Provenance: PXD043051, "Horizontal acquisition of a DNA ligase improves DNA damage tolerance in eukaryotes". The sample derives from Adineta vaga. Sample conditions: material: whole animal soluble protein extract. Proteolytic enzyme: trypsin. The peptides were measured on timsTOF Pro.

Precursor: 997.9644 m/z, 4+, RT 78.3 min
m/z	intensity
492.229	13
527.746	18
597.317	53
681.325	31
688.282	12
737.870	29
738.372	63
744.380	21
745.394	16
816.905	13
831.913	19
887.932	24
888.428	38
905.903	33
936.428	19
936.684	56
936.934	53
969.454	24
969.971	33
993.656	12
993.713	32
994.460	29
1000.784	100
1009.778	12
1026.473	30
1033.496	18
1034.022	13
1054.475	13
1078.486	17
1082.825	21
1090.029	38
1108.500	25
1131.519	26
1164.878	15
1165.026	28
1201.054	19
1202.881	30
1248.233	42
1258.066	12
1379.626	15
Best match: FVHNVFPYHGYLWNYGALPQTWEDPNHVDEDTK
Conf.: 90%
Competing matches: none in contention
Modified residues: none
Monoisotopic mass: 3987.8281 Da
Mass error: +0.1 ppm
Explained intensity: 58%
Bond coverage: 12 of 32
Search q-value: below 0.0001
Stretches of unproven order: F1-V2, H3-V5, P7-Y11, G16-A17, P19-D24, P25-D29, E30-K33
Interpreted peaks:
492.229: y4
527.746: y9²⁺
597.317: b5
681.325: b11²⁺
737.870: b12²⁺
744.380: b6
887.932: b14²⁺
888.428: b14²⁺ M+1
905.903: y15²⁺
936.428: y31⁴⁺
936.684: y31⁴⁺ M+1
936.934: y31⁴⁺ M+2
969.454: b15²⁺
993.713: precursor-NH3⁴⁺
1026.473: y18²⁺
1033.496: b17²⁺
1054.475: y9
1090.029: b18²⁺
1131.519: y28³⁺
1165.026: y20²⁺
1248.233: y31³⁺
1258.066: y21²⁺